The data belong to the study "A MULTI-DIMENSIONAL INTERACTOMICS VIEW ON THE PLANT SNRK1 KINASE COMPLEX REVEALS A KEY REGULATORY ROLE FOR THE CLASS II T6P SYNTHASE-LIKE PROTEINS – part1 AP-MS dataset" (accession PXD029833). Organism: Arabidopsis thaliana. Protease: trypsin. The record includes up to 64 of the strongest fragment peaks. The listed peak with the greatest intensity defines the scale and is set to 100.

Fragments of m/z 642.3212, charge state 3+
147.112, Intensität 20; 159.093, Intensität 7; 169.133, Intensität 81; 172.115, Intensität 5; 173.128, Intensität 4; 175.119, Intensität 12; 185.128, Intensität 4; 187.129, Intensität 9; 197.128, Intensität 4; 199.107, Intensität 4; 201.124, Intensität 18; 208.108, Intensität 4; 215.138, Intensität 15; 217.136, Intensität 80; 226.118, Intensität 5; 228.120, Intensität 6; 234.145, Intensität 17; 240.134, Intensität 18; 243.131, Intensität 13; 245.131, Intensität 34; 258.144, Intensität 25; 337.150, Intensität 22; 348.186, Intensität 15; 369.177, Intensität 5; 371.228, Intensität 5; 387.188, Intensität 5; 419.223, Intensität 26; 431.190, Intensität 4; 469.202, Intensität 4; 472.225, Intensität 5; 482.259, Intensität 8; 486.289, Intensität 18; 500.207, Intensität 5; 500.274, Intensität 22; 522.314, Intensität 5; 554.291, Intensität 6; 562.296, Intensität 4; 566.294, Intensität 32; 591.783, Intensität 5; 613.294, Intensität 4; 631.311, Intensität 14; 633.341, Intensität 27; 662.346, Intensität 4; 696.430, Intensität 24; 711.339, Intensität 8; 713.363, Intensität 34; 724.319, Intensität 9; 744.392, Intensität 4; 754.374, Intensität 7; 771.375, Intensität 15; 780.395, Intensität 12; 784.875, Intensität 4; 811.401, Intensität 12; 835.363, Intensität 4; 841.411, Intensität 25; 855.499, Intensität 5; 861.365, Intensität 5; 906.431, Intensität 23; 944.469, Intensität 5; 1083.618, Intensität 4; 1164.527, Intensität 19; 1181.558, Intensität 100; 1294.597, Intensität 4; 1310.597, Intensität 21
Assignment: IMLEKEPENQFFANSK, probability 0.99
Formula: C86H133N21O27S | Matched intensity: 59% | Bond coverage: 11 of 15 | Precursor neutral mass: 1923.942 Da
Peak assignments: 1181.558 is y10 | 217.136 is a2 | 245.131 is b2 | 713.363 is y6 | 566.294 is y5 | 419.223 is y4 | 841.411 is y7 | 258.144 is internal EK | 906.431 is y15^2 | 500.274 is internal LEKE | 1310.597 is y11 | 147.112 is y1 | 1164.527 is y10-17 | 240.134 is internal EK-18 | 234.145 is y2 | 348.186 is y3 | 215.138 is internal LE-28 | 243.131 is internal LE | 711.339 is y12-17^2 | 387.188 is internal EKE | 371.228 is internal LEK | 369.177 is internal EKE-18 | 469.202 is internal PENQ | 744.392 is b6